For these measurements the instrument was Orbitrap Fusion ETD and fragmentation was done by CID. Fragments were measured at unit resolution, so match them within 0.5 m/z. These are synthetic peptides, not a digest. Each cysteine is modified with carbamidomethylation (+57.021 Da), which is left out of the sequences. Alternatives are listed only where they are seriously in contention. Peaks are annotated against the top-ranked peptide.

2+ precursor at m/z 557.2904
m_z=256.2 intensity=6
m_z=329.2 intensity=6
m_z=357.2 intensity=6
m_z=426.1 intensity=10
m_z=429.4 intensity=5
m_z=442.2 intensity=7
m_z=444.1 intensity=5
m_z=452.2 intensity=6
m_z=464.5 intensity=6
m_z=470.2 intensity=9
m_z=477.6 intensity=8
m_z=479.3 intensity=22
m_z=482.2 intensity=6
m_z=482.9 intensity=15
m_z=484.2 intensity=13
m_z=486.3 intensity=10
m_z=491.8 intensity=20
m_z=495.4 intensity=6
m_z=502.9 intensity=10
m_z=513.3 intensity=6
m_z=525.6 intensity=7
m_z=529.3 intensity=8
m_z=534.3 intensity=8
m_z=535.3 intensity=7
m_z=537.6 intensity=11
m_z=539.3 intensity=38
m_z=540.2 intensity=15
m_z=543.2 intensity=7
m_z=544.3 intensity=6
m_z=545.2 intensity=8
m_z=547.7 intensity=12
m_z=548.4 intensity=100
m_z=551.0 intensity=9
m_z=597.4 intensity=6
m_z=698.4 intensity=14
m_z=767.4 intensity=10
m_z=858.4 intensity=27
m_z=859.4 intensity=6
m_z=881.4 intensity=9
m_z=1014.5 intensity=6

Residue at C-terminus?
L/I (leucine or isoleucine).

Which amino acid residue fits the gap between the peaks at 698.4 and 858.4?
A residue mass of 160.0, that of cysteine (C) with carbamidomethylation, matches the observed gap of 160.0.

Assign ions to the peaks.
y5+	484.2
y6+ +L	597.4
y7+ +T	698.4
y8+ +C	858.4
y9++ +V	479.3
y10+ +G	1014.5
b3+ +VGV	256.2
b7+	767.4
b9+ +GG	881.4
b10++ +T	491.8
y4-H2O+	329.2
y9-H2O++	470.2
prec-H2O++	548.4
y8+ isotope	859.4

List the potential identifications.
#1 VGVCTLHGGTL | 99%

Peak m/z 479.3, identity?
m/z 479.3 corresponds to y9++, i.e. the last 9 residues (VCTLHGGTL), charge 2+.